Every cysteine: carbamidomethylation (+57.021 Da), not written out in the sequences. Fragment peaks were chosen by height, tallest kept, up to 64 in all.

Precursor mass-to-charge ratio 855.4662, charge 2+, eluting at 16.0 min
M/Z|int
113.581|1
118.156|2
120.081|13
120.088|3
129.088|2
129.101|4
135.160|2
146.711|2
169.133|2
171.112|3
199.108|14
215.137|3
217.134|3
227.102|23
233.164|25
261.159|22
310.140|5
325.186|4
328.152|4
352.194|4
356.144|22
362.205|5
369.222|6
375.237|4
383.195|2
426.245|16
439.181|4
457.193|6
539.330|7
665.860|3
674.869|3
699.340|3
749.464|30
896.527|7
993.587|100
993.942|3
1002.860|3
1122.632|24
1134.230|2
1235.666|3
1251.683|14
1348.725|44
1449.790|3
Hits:
1) FLTPEEPFPLLGPPR (near certain)
Calculated monoisotopic mass: 1708.9188 Da
Bonds covered: 10 of 14
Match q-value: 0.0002
Order not shown by the fragments: F1-L2, P9-L10, P13-R15
What each peak is: immonium F at 120.081, LG internal at 171.112, TP internal at 199.108, LT internal at 215.137, PE internal at 227.102, a2 at 233.164, b2 at 261.159, TPE-H2O internal at 310.140, TPE internal at 328.152, y3-NH3 at 352.194, PEE internal at 356.144, b3 at 362.205, y3 at 369.222, y7²⁺ at 375.237, y4 at 426.245, TPEE internal at 457.193, y5 at 539.330, y12-H2O²⁺ at 665.860, y12²⁺ at 674.869, b6-H2O at 699.340, y7 at 749.464, y8 at 896.527, y9 at 993.587, y10 at 1122.632, y11 at 1251.683, y12 at 1348.725, y13 at 1449.790

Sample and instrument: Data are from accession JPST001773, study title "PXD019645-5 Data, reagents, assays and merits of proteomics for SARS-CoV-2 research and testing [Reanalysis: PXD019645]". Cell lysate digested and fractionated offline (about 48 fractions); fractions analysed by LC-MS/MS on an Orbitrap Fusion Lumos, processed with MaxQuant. The protease used was trypsin. Acquired on Orbitrap Fusion Lumos.